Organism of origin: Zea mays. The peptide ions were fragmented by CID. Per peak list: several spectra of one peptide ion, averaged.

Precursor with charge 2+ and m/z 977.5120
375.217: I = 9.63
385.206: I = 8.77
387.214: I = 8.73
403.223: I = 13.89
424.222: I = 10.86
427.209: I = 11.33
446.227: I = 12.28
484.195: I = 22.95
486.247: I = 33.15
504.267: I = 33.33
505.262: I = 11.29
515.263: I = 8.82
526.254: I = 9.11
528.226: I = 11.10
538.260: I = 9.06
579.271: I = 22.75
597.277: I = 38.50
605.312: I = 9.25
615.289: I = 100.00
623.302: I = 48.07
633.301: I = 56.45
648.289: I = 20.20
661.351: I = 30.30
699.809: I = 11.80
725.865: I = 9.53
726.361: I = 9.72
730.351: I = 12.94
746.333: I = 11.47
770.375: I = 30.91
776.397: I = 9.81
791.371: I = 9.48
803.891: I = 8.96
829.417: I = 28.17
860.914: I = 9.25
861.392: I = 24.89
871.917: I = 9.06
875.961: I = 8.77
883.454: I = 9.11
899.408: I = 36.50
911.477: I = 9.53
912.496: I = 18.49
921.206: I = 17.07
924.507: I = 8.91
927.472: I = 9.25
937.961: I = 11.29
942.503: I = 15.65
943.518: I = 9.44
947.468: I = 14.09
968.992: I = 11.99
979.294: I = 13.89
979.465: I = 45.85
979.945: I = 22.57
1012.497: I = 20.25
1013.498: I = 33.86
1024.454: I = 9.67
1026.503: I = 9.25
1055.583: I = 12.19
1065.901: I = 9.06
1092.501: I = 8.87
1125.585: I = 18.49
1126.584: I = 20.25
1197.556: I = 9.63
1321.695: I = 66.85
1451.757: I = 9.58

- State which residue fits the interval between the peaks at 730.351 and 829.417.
  With a residue mass of 99.068, valine (V) matches the gap of 99.066.

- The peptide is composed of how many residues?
  18 residues in total.

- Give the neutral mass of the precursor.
  First m/z − 1.00728, then × 2: 1953.009 Da.

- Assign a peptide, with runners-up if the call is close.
  STTLTEPVIIEFPELAGH - 0.99

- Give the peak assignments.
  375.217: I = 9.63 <none>
385.206: I = 8.77 <b(4)-H2O>
387.214: I = 8.73 <none>
403.223: I = 13.89 <none>
424.222: I = 10.86 <none>
427.209: I = 11.33 <int. TEPV>
446.227: I = 12.28 <none>
484.195: I = 22.95 <none>
486.247: I = 33.15 <b(5)-H2O>
504.267: I = 33.33 <b(5)>
505.262: I = 11.29 <b(5) 13C>
515.263: I = 8.82 <none>
526.254: I = 9.11 <y(5)>
528.226: I = 11.10 <none>
538.260: I = 9.06 <none>
579.271: I = 22.75 <none>
597.277: I = 38.50 <none>
605.312: I = 9.25 <a(6)>
615.289: I = 100.00 <b(6)-H2O>
623.302: I = 48.07 <y(6)>
633.301: I = 56.45 <b(6)>
648.289: I = 20.20 <none>
661.351: I = 30.30 <y(12) 2+>
699.809: I = 11.80 <none>
725.865: I = 9.53 <y(13) 2+>
726.361: I = 9.72 <y(13) 2+ 13C>
730.351: I = 12.94 <b(7)>
746.333: I = 11.47 <none>
770.375: I = 30.91 <y(7)>
776.397: I = 9.81 <y(14) 2+>
791.371: I = 9.48 <none>
803.891: I = 8.96 <none>
829.417: I = 28.17 <b(8)>
860.914: I = 9.25 <none>
861.392: I = 24.89 <none>
871.917: I = 9.06 <none>
875.961: I = 8.77 <none>
883.454: I = 9.11 <y(16) 2+>
899.408: I = 36.50 <y(8)>
911.477: I = 9.53 <none>
912.496: I = 18.49 <none>
921.206: I = 17.07 <none>
924.507: I = 8.91 <none>
927.472: I = 9.25 <none>
937.961: I = 11.29 <none>
942.503: I = 15.65 <b(9)>
943.518: I = 9.44 <b(9) 13C>
947.468: I = 14.09 <none>
968.992: I = 11.99 <precursor-NH3 2+>
979.294: I = 13.89 <none>
979.465: I = 45.85 <none>
979.945: I = 22.57 <none>
1012.497: I = 20.25 <y(9)>
1013.498: I = 33.86 <none>
1024.454: I = 9.67 <none>
1026.503: I = 9.25 <none>
1055.583: I = 12.19 <b(10)>
1065.901: I = 9.06 <none>
1092.501: I = 8.87 <none>
1125.585: I = 18.49 <y(10)>
1126.584: I = 20.25 <y(10) 13C>
1197.556: I = 9.63 <none>
1321.695: I = 66.85 <y(12)>
1451.757: I = 9.58 <none>